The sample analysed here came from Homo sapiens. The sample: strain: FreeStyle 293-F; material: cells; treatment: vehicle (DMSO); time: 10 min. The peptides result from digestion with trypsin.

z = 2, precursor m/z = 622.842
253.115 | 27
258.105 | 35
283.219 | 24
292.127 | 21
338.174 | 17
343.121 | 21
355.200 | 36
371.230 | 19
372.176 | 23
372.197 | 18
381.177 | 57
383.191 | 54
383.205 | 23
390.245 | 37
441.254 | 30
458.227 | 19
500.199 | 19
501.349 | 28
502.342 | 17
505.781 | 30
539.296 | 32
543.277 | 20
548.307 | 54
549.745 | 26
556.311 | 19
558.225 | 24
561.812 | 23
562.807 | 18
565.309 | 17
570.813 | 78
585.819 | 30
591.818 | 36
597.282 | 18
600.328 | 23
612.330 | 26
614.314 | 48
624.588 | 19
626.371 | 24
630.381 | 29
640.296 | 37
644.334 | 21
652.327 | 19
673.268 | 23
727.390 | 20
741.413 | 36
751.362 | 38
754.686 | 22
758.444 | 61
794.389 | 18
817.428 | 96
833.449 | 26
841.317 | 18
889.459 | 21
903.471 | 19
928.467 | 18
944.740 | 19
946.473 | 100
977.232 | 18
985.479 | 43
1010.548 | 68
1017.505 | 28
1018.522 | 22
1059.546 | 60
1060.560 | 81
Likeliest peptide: K(cam)LEGELEELK
Match confidence: weak
Other contenders: (cam)-KLEGELEELK - very weak
Positional isomers that this scan does not fully resolve.
From protein: Myosin-14 (MYH14, Q7Z406)
Location: 1638-1647
Species: Homo sapiens
Measured neutral mass: 1243.669 Da
Annotated peaks, taking the likeliest candidate:
b6-H2O++	355.200
y3-H2O+	371.230
internal-ELE	372.176
y6-NH3++	372.197
b5-NH3+	597.282
b5+	614.314
b6+	727.390
y7+	817.428
y8-H2O+	928.467
y8+	946.473
b8+	985.479
y9+	1059.546